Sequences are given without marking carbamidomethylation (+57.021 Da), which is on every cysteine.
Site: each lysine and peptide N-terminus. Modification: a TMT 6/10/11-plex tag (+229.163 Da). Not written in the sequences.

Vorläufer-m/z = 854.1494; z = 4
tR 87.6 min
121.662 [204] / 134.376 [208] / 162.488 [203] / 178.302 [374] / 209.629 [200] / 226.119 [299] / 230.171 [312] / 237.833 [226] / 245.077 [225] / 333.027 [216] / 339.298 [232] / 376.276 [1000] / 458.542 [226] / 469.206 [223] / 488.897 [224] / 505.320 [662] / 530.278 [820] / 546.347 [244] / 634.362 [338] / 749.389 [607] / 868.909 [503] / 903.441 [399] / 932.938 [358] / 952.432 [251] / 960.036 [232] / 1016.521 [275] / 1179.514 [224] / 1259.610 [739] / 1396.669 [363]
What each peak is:
| m/z | ion |
|---|---|
| 376.276 | y1 |
| 505.320 | y2 |
| 634.362 | y3 |
| 749.389 | y4 |
| 1179.514 | y8 |
| 530.278 | b3 |
| 903.441 | b6 |
| 1016.521 | b7 |
| 1259.610 | b9 |
| 1396.669 | b10 |
| 868.909 | b13++ |
| 932.938 | b14++ |
| 226.119 | int. PQ |
| 245.077 | int. DE |
| 469.206 | int. PQDQ |
| 230.171 | cleaved tag |
Plausible peptides:
- GENPFEIQDHPQDQQIEGDEEDEEK	99%
Mods: only the fixed ones; Elemental formula: C138[13C]8H219N35[15N]2O57; Matched intensity: 71%; Bond coverage: 12 of 24; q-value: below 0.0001; Order not shown by the fragments: G1-N3, P4-E6, Q8-D9, P11-D13, Q15-E17, G18-E21

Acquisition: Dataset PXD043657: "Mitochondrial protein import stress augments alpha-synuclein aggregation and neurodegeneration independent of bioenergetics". organism=Mus musculus. Experimental condition: material: spinal cord, Triton X-100 insoluble fraction; extract: 0.5% Triton X-100 insoluble fraction. The peptides result from digestion with trypsin. Acquisition was done on Orbitrap Fusion Lumos.